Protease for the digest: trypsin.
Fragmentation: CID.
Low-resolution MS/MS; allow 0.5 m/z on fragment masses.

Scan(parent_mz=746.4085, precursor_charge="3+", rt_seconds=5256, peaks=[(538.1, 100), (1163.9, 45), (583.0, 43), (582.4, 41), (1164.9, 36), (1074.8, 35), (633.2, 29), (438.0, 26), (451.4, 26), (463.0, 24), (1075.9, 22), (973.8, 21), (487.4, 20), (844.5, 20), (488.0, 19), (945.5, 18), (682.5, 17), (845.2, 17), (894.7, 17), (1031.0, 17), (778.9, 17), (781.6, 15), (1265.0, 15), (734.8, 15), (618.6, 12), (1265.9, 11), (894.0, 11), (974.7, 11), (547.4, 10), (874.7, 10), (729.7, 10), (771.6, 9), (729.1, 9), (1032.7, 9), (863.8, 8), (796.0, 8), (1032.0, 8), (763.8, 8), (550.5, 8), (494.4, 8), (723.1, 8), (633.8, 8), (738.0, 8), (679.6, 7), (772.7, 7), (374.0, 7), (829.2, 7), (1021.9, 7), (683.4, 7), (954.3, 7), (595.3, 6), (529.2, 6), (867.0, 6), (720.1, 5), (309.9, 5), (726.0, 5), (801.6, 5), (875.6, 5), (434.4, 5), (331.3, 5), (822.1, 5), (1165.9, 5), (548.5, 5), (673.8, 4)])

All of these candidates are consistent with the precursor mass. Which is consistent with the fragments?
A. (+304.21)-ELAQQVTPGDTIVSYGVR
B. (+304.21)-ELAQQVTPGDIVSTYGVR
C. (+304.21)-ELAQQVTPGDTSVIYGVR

Selected: B, (+304.21)-ELAQQVTPGDIVSTYGVR. The b and y ions that match come to 14 for A, 16 for B and 14 for C.

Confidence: confident
Marked peaks:
y3: 331.3
y4: 494.4
y6: 682.5
y7: 781.6
y8: 894.7
y11: 1163.9
y11(2+): 582.4
y12: 1265.0
y12(2+): 633.2
b1: 434.4
b2: 547.4
b3: 618.6
b5: 874.7
b5(2+): 438.0
b6: 973.8
b7: 1074.8
b7(2+): 538.1
b11(2+): 729.1
b12(2+): 778.9
b13(2+): 822.1
b15(2+): 954.3
y15-18(2+): 801.6
b11-18(2+): 720.1
b14-18(2+): 863.8
b2 iso1: 548.5
y6 iso1: 683.4
b5 iso1: 875.6
b6 iso1: 974.7
b7 iso1: 1075.9
y11 iso1: 1164.9
y12 iso1: 1265.9